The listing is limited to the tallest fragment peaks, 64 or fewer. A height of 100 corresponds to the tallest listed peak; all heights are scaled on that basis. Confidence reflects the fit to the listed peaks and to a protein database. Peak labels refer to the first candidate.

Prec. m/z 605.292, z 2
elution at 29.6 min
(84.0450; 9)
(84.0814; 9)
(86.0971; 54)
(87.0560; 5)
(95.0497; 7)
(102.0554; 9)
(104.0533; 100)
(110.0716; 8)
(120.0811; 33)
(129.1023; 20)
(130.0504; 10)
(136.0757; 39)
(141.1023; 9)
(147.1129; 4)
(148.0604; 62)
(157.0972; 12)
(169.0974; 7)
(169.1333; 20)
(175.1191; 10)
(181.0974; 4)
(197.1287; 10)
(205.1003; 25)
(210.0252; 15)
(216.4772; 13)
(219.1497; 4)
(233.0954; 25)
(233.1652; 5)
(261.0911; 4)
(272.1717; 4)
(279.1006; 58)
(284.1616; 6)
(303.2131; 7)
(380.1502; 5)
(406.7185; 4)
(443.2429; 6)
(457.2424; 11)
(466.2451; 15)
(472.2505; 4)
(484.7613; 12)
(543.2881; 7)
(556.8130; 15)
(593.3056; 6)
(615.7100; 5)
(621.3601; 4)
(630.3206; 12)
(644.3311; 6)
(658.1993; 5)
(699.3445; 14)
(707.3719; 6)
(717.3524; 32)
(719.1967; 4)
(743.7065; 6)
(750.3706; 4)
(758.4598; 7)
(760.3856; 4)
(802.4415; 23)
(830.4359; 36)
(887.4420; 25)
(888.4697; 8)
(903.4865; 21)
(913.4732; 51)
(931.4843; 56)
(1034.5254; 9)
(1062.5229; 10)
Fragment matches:
84.05 imm. E-18
86.10 imm. L/I
102.06 imm. E
104.05 imm. M
130.05 y1-18
148.06 y1
205.10 internal-TM-28
233.10 internal-TM
261.09 y2-18
279.10 y2
380.15 y3
406.72 b8-18^2+
457.24 b9-18^2+
466.25 b9^2+
472.25 b4
543.29 b5
630.32 b6
699.34 b7-18
717.35 b7
802.44 a8
830.44 b8
903.49 a9
913.47 b9-18
931.48 b9
1034.53 a10
1062.52 b10
Matches:
- DRLSASSLTME	0.99
Molecular formula: C48H84N14O20S; Cleavages seen: 7 of 10; From protein: Heterogeneous nuclear ribonucleoprotein U (HNRNPU, Q00839); Precursor neutral mass: 1208.569 Da; Specificity: one end was not made by the enzyme; Order not fixed by the main ion series: D1-S4

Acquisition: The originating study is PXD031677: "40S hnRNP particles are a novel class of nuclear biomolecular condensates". Organism(s): Homo sapiens. The enzyme used for digestion was trypsin.